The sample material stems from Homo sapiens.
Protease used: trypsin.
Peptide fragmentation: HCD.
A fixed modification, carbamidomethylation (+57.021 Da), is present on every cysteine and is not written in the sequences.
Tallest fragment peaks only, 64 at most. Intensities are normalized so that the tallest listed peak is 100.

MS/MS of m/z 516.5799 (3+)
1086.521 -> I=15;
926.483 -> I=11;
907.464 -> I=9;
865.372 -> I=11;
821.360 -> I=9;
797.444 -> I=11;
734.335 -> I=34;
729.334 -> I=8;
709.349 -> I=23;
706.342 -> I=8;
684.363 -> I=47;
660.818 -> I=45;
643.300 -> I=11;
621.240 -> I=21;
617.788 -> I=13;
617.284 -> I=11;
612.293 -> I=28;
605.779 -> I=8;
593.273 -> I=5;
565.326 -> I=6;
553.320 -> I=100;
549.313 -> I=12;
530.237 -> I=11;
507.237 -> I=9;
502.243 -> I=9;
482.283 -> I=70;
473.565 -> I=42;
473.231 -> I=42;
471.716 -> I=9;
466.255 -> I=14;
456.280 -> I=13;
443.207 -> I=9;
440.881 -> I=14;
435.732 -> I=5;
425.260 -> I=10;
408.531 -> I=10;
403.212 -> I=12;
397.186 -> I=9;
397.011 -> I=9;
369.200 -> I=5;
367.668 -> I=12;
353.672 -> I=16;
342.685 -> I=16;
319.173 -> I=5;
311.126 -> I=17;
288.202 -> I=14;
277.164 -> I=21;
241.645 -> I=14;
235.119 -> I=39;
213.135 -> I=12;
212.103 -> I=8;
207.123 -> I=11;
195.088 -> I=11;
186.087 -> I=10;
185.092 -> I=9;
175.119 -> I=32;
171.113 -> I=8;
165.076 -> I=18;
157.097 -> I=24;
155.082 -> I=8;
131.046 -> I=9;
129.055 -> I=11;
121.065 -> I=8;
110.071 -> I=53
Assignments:
ion	m/z
y1 +R	175.119
y2 +L	288.202
y3 +H	425.260
y3^2+	213.135
y4 +G	482.283
y4^2+	241.645
y5 +A	553.320
y5^2+	277.164
y6 +M	684.363
y6^2+	342.685
y7 +L	797.444
y8 +E	926.483
y9 +C	1086.521
y10^2+ +H	612.293
y10^3+	408.531
y11^2+ +P	660.818
y11^3+	440.881
y12^2+ +P	709.349
y12^3+	473.231
b1 +(+43.01)-S	131.046
internal GH	195.088
internal PH-CO	207.123
internal PH	235.119
immonium H	110.071
y12^3+ M+1	473.565
Best hit: (+43.01)-SPPHCELMAGHLR
Assignment confidence: 99%
Modifications: carbamylation on the N-terminus; Elemental formula: C64H102N22O19S2; Share of listed intensity explained: 62%; Backbone bonds with an ion: 12 of 12; Protein match: Calcium homeostasis endoplasmic reticulum protein (CHERP, Q8IWX8); Location: 186-198; Species: Homo sapiens; Order not fixed by the main ion series: none